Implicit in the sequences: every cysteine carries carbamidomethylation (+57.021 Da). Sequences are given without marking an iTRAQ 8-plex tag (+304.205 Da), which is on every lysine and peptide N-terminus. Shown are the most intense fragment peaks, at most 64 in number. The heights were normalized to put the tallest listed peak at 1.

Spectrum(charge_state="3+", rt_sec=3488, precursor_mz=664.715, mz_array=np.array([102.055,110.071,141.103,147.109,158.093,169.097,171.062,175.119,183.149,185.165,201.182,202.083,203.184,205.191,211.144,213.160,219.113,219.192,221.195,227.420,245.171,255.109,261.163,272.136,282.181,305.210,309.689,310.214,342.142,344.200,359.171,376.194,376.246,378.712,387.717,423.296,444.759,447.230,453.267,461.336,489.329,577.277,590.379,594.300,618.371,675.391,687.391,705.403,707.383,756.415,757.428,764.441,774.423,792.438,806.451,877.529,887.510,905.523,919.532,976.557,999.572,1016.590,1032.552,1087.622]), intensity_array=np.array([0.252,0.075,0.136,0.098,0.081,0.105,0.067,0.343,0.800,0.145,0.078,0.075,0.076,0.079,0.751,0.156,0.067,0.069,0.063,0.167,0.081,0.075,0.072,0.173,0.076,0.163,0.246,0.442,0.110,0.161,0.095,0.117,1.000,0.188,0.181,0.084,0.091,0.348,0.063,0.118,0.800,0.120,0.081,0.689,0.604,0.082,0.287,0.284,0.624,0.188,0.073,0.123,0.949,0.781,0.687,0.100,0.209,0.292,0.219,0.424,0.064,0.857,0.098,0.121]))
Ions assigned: 102.055 = immonium E; 141.103 = AP-CO internal; 158.093 = y1-NH3; 169.097 = AP internal; 175.119 = y1; 183.149 = PI-CO internal; 185.165 = IV-CO internal; 202.083 = SN internal; 211.144 = PI internal; 213.160 = IV internal; 219.113 = FA internal; 272.136 = y2-NH3; 282.181 = IAP internal; 305.210 = tag ion; 310.214 = PIV internal; 359.171 = y3-NH3; 376.194 = y3; 376.246 = b1; 423.296 = PIVI internal; 447.230 = y4; 461.336 = a2; 489.329 = b2; 577.277 = y5-NH3; 590.379 = a3; 594.300 = y5; 618.371 = b3; 687.391 = b4-H2O; 705.403 = b4; 707.383 = y6; 764.441 = a5; 774.423 = b5-H2O; 792.438 = b5; 806.451 = y7; 877.529 = a6; 887.510 = b6-H2O; 905.523 = b6; 919.532 = y8; 976.557 = b7; 999.572 = y9-NH3; 1016.590 = y9; 1087.622 = y10
Putative IDs:
* ALESSIAPIVIFASNR (confident)
Modifications: only the fixed ones | Molecular formula: C83[13C]7H150N23[15N]O26 | Calculated mass: 1991.1358 Da | Backbone bonds with an ion: 14 of 15 | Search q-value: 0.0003 | Precursor neutral mass: 1991.123 Da | Order not shown by the fragments: S14-N15

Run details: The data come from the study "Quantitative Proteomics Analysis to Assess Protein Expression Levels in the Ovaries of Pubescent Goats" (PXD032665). The origin of the sample is Capra hircus. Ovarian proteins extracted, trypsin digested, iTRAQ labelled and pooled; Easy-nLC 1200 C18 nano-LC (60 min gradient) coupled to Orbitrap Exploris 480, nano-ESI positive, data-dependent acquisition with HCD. The sample: strain: Anhui white goat; material: ovary; itraq mix: prepubertal and pubertal ovaries. Digested with trypsin.